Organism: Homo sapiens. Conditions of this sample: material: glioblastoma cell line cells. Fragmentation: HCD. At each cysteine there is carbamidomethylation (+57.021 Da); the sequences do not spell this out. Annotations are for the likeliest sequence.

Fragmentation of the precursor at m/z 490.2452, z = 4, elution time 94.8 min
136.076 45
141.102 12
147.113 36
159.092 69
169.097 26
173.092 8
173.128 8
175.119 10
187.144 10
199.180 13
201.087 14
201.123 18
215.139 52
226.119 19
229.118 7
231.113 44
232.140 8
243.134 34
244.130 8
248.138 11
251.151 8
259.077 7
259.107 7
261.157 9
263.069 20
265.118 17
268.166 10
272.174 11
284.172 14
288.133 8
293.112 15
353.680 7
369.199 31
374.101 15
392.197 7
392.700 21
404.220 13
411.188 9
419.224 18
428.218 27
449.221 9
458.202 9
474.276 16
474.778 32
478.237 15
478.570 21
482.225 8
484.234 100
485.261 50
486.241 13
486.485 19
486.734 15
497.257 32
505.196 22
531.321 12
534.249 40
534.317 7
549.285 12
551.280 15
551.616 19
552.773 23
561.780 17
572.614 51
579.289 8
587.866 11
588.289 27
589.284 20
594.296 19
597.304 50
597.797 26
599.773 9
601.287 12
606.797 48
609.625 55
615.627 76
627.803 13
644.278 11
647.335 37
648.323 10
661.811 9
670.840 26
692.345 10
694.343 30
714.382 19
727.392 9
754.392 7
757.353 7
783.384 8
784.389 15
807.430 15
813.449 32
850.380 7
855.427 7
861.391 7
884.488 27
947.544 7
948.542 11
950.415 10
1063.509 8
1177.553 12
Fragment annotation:
mz,ion
147.113,y1 +K
261.157,y2 +N
419.224,y4 +SA
534.249,y5 +D
647.335,y6 +I
784.389,y7 +H
392.700,y7++
855.427,y8 +A
428.218,y8++
549.285,y10++ +LE
606.797,y11++ +D
670.840,y12++ +K
727.392,y13++ +L
485.261,y13+++
572.614,y15+++ +M[Oxidation]D
615.627,y16+++ +E
243.134,b2 +LE
505.196,b4 +M[Oxidation]D
861.391,b7 +LKD
244.130,y2-NH3
484.234,y9-NH3++
597.797,y11-H2O++
215.139,a2
Suggested sequence: LEM[Oxidation]DLKDLEAHIDSANK
Match probability: 0.99
PTMs: oxidation on M3 | Elemental formula: C82H136N22O31S | Share of listed intensity explained: 37% | Source protein: Myosin-9 (MYH9, P35579) | Location: 1615-1631 | Order not shown by the fragments: M3-D4, L8-E9, S14-A15